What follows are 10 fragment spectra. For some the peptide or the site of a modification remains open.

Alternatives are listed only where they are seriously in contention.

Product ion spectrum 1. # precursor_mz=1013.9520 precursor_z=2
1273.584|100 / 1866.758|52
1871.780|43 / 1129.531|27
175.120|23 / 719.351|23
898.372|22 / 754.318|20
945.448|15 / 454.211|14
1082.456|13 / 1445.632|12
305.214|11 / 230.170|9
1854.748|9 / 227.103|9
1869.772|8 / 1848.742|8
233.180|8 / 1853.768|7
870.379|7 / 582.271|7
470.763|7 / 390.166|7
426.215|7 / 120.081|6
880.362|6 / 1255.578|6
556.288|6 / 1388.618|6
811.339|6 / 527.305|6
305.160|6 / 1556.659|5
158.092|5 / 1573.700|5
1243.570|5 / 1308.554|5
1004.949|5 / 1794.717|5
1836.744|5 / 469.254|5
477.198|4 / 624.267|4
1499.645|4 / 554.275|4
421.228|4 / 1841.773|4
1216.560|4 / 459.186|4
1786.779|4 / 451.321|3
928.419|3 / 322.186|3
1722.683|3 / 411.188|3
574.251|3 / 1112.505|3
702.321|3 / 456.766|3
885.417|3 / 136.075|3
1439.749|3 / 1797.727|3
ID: [+304.2071]-C[+45.9877]QGDGSPSPEYSFFR
Posterior probability: 90%
Protein's organism: Mus musculus
Ion assignments: 1273.584 y11 | 1129.531 y9 | 175.120 y1 | 719.351 y5 | 898.372 b6 | 754.318 b4 | 945.448 y7 | 454.211 b1 | 1082.456 b8 | 1445.632 y13 | 305.214 intact tag | 227.103 int PE | 870.379 a6 | 582.271 b2 | 390.166 int PEY | 426.215 a1 | 120.081 imm. F | 880.362 b6-H2O | 1255.578 y11-H2O | 556.288 y4 | 1388.618 y12 | 811.339 b5 | 305.160 y2-NH3 | 1556.659 y14-NH3 | 158.092 y1-NH3 | 1573.700 y14 | 1308.554 b10 | 1004.949 precursor-H2O 2+ | 469.254 y3 | 477.198 int SPEY | 624.267 int PEYSF | 554.275 a2 | 1216.560 y10 | 928.419 y7-NH3 | 322.186 y2 | 411.188 int PSPE | 574.251 int PSPEY | 1112.505 y9-NH3 | 702.321 y5-NH3 | 136.075 imm. Y

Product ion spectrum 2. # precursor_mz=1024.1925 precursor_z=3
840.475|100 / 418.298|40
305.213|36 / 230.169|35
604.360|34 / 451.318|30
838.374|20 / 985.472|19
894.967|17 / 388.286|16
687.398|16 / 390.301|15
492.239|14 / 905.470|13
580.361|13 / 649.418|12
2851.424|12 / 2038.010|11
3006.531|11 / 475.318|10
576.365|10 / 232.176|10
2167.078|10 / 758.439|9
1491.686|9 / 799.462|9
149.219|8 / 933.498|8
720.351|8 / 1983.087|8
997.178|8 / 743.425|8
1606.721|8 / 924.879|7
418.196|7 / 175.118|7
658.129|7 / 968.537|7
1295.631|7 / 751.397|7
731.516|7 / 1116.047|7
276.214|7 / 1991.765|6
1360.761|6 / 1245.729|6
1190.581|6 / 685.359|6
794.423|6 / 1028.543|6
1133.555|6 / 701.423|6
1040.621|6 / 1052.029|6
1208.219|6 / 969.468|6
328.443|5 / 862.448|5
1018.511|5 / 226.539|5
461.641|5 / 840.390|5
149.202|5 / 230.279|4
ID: [+304.2071]-LGEM[+15.9949]W[+31.9898]NNTAADDK[+304.2071]QPYEK[+304.2071]
Posterior probability: 90%
Mass error: +0.7 ppm; Protein's organism: Mus musculus
Ion assignments: 840.475 y4 | 418.298 b1 | 305.213 intact tag | 604.360 b3 | 451.318 y1 | 687.398 b4-CH4SO | 390.301 a1 | 905.470 b5-CH4SO | 580.361 y2 | 475.318 b2 | 576.365 a3 | 2167.078 b14-CH4SO | 758.439 y7 2+ | 743.425 y3 | 1606.721 b12-CH4SO | 968.537 y5 | 751.397 b4 | 1116.047 b14 2+ | 1133.555 b7-CH4SO | 1052.029 b13 2+ | 969.468 b5 | 1018.511 precursor-NH3 3+

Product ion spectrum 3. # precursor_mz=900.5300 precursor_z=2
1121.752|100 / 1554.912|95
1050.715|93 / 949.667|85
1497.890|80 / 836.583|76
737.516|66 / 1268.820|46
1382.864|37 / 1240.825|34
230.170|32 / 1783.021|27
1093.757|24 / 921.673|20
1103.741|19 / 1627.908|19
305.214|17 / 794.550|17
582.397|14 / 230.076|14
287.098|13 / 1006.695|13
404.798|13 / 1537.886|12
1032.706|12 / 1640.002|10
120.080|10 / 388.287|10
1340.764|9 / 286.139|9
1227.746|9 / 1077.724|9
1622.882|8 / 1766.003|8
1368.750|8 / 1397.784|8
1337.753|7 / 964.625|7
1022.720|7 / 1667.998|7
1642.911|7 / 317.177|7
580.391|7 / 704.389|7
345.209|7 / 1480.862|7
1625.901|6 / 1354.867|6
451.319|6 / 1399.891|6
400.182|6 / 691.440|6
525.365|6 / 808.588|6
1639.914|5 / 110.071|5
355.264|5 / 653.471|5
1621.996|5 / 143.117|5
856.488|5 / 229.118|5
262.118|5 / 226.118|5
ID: [+304.2071]-K[+304.2071]VITAFNDGLN
Posterior probability: 99%
Mass error: +0.9 ppm
Ion assignments: 1121.752 b5 | 1554.912 b9 | 1050.715 b4 | 949.667 b3 | 1497.890 b8 | 836.583 b2 | 737.516 b1 | 1268.820 b6 | 1382.864 b7 | 1240.825 a6 | 1093.757 a5 | 921.673 a3 | 1103.741 b5-H2O | 305.214 intact tag | 230.076 int ND | 287.098 int NDG | 1537.886 b9-NH3 | 1032.706 b4-H2O | 1640.002 a10 | 120.080 imm. F | 286.139 y3-NH3 | 1022.720 a4 | 1667.998 b10 | 1480.862 b8-NH3 | 1354.867 a7 | 400.182 y4-H2O | 808.588 a2 | 229.118 y2-NH3 | 262.118 int FN

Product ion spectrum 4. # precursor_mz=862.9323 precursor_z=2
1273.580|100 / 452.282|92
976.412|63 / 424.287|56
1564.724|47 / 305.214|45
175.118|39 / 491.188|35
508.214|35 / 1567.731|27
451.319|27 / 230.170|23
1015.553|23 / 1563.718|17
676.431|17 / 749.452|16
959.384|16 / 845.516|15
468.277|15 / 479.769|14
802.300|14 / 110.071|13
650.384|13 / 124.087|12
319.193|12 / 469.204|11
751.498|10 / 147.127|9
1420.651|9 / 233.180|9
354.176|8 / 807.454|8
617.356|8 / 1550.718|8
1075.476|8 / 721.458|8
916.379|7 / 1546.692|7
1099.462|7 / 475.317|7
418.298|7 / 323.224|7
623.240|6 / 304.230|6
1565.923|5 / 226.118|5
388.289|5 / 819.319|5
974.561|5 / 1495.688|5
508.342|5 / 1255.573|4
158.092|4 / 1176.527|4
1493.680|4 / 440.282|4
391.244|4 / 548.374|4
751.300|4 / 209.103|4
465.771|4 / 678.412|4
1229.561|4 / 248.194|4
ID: [+304.2071]-FPTVPGAQDW[+31.9898]DR
Posterior probability: 90%
Mass error: +0.6 ppm; Protein's organism: Mus musculus
Ion assignments: 1273.580 y11 | 452.282 b1 | 976.412 y8 | 424.287 a1 | 305.214 intact tag | 175.118 y1 | 491.188 y3-NH3 | 508.214 y3 | 749.452 b4 | 959.384 y8-NH3 | 650.384 b3 | 469.204 int PGAQD | 354.176 int PGAQ | 1075.476 y9 | 721.458 a4 | 623.240 y4 | 226.118 int PGA | 974.561 b7 | 1255.573 y11-H2O | 158.092 y1-NH3 | 1176.527 y10 | 751.300 y5

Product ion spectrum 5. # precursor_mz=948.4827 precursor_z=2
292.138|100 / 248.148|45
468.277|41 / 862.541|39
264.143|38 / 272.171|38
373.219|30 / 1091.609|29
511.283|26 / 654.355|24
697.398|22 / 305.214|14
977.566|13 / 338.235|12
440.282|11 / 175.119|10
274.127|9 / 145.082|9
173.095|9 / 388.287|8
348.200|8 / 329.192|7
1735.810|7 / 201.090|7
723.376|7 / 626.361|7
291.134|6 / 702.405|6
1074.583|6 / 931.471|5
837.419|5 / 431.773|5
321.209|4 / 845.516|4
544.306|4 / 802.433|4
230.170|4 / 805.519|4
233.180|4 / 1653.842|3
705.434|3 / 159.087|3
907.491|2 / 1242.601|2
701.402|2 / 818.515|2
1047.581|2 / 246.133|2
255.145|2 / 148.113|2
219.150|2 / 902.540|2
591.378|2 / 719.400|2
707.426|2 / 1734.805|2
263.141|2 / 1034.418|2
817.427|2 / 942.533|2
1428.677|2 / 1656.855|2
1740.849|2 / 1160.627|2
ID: [+304.2071]-YWC[+47.9847]NDGK[+304.2071]TPR
Posterior probability: 40%
Ion assignments: 468.277 b1 | 862.541 y5 | 272.171 y2 | 373.219 y3 | 1091.609 y7 | 654.355 b2 | 305.214 intact tag | 977.566 y6 | 440.282 a1 | 175.119 y1 | 626.361 a2 | 1074.583 y7-NH3 | 431.773 y5 2+ | 845.516 y5-NH3 | 805.519 y4 | 1242.601 y8 | 255.145 y2-NH3 | 591.378 int GK[+304.2071]T | 719.400 int NDGK[+304.2071] | 1034.418 b5 | 1428.677 y9

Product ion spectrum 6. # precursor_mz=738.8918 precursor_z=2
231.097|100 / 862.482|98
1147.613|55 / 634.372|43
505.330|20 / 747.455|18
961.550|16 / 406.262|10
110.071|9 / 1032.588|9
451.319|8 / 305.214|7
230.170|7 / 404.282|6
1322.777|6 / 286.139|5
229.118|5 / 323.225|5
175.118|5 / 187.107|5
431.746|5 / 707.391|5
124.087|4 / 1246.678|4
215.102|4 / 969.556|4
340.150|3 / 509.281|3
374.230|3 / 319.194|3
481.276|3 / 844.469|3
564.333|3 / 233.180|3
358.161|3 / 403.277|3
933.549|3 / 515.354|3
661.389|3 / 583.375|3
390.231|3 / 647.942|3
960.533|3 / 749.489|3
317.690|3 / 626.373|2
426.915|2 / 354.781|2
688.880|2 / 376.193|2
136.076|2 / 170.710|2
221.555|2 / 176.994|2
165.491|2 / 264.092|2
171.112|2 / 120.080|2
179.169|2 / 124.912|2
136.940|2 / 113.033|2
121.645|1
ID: [+304.2071]-TVELDVADVPD
Posterior probability: 99%
Mass error: +0.7 ppm; Protein's organism: Mus musculus
Ion assignments: 231.097 y2 | 862.482 b5 | 1147.613 b8 | 634.372 b3 | 505.330 b2 | 747.455 b4 | 961.550 b6 | 406.262 b1 | 1032.588 b7 | 305.214 intact tag | 286.139 int DVA | 229.118 int VE | 187.107 int DV-CO | 1246.678 b9 | 215.102 int DV | 340.150 int ELD-H2O | 844.469 b5-H2O | 358.161 int ELD | 933.549 a6 | 171.112 int VA

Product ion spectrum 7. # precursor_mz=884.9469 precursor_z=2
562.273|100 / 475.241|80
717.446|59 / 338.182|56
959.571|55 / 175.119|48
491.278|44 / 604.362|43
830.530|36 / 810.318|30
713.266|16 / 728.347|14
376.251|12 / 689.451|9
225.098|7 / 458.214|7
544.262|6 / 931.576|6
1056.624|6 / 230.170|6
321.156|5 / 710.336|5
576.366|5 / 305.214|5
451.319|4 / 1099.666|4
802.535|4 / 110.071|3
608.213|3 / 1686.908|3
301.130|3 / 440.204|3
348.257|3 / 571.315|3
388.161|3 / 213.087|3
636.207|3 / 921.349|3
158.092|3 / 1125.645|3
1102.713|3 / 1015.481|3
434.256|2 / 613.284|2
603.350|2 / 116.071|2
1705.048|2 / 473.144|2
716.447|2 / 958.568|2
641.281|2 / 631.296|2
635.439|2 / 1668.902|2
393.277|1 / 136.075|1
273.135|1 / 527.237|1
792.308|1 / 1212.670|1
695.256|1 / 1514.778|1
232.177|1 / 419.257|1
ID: [+304.2071]-ADLLLEPC[+47.9847]SHYR
Posterior probability: 40%
Ion assignments: 562.273 y4 | 475.241 y3 | 717.446 b4 | 338.182 y2 | 959.571 b6 | 175.119 y1 | 491.278 b2 | 604.362 b3 | 830.530 b5 | 810.318 y6 | 713.266 y5 | 376.251 b1 | 689.451 a4 | 225.098 int SH | 458.214 y3-NH3 | 544.262 y4-H2O | 931.576 a6 | 1056.624 b7 | 321.156 y2-NH3 | 576.366 a3 | 305.214 intact tag | 802.535 a5 | 110.071 imm. H | 301.130 int HY | 348.257 a1 | 388.161 int SHY | 636.207 int PC[+47.9847]SHY | 921.349 y7-H2O | 158.092 y1-NH3 | 473.144 int PC[+47.9847]SH | 631.296 y10-NH3 2+ | 136.075 imm. Y | 273.135 int HY-CO | 792.308 y6-H2O | 695.256 y5-H2O

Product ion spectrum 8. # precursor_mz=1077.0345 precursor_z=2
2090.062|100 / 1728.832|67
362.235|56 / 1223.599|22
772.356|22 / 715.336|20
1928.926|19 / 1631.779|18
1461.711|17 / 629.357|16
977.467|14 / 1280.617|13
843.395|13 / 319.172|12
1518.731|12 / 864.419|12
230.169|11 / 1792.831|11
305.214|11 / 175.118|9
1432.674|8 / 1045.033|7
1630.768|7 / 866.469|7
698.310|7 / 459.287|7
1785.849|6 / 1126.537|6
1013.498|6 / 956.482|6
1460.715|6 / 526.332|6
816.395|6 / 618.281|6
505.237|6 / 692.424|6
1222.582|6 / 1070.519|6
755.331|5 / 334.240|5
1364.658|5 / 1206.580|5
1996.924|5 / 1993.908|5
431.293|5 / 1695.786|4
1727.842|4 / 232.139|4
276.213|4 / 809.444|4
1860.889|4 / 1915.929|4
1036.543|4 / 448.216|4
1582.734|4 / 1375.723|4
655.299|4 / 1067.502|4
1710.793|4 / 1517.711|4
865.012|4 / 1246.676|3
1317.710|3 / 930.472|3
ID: [+304.2071]-GPP[+15.9949]GPM[+15.9949]GPP[+15.9949]GLAGPP[+15.9949]GESGR
Posterior probability: 65%
Other contenders: [+304.2071]-GPP[+15.9949]GP[+15.9949]MGPP[+15.9949]GLAGPP[+15.9949]GESGR - 10%
Ion assignments for the first candidate: 362.235 b1 | 1223.599 y13 | 772.356 y8 | 715.336 y7 | 629.357 b4 | 1280.617 y14 | 843.395 y9 | 319.172 y3 | 305.214 intact tag | 175.118 y1 | 1045.033 precursor-CH4SO 2+ | 1630.768 y18-CH4SO | 866.469 b7-CH4SO | 698.310 y7-NH3 | 459.287 b2 | 1126.537 y12 | 1013.498 y11 | 956.482 y10 | 1460.715 y16-CH4SO | 618.281 y6 | 505.237 y5 | 755.331 y8-NH3 | 334.240 a1 | 1206.580 y13-NH3 | 431.293 a2 | 1727.842 y19-CH4SO | 232.139 y2 | 809.444 b6-CH4SO | 448.216 y4 | 1246.676 b11-CH4SO | 1317.710 b12-CH4SO | 930.472 b7

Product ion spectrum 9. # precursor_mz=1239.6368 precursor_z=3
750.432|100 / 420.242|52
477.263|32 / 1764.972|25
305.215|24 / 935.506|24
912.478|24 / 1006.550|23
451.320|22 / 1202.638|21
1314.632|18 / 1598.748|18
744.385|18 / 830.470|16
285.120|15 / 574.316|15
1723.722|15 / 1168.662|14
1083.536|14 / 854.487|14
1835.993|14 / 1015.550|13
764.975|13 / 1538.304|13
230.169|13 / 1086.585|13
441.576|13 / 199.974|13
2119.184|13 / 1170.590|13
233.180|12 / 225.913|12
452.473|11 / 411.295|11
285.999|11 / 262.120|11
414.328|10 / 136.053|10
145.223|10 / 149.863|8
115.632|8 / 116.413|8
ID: [+304.2071]-DGPP[+15.9949]GPAGNSGSP[+15.9949]GNP[+15.9949]GIAGPK[+304.2071]GDAGQP[+15.9949]GEK[+304.2071]
Posterior probability: 70%
Ion assignments: 750.432 y4 | 420.242 b1 | 477.263 b2 | 1764.972 y12 | 305.215 intact tag | 935.506 y6 | 912.478 b7 | 1006.550 y7 | 451.320 y1 | 1314.632 b12 | 1598.748 b15 | 744.385 b5 | 830.470 int PK[+304.2071]GDAG | 285.120 int P[+15.9949]GN | 574.316 b3 | 1083.536 b9 | 854.487 y11 2+ | 1835.993 y13 | 2119.184 y16

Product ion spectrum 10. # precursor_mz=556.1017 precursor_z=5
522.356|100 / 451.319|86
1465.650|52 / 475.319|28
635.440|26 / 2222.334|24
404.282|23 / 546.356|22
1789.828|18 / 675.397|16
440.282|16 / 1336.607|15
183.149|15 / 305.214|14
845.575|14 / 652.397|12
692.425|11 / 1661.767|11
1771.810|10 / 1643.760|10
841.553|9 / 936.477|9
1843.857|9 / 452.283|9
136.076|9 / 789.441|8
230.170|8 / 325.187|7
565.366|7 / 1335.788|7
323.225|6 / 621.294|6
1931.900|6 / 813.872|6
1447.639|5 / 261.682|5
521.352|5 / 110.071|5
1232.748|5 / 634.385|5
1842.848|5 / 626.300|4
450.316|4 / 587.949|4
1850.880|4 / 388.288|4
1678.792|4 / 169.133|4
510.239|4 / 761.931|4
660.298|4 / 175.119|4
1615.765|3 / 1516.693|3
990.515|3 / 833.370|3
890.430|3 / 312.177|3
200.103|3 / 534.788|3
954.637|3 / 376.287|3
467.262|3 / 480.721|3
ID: [+304.2071]-VAAENM[+15.9949]YGVGEPVQAAPIIAK[+304.2071], carrying an aluminium ion in place of three protons (+23.958 Da) at an undetermined site
Posterior probability: 90%
Protein's organism: Mus musculus
Ion assignments: 522.356 y2 | 451.319 y1 | 1465.650 b11 | 475.319 b2 | 635.440 y3 | 404.282 b1 | 546.356 b3 | 1789.828 b14 | 675.397 b4 | 305.214 intact tag | 845.575 y5 | 1661.767 b13 | 1771.810 b14-H2O | 1643.760 b13-H2O | 936.477 b6 | 1843.857 b15-H2O isotope | 136.076 imm. Y | 789.441 b5 | 325.187 int PVQ | 1931.900 b16 | 1447.639 b11-H2O | 261.682 y2 2+ | 1842.848 b15-H2O | 200.103 int QA | 376.287 a1 | 467.262 int PVQAA

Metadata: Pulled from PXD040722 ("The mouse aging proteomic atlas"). The sample analysed here came from Mus musculus. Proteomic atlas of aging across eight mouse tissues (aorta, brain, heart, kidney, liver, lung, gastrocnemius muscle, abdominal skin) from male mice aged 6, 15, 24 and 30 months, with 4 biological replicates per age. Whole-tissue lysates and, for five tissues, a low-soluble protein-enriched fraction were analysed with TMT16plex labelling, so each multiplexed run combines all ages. Digestion was done with trypsin. Instrument of acquisition: Orbitrap Fusion Lumos.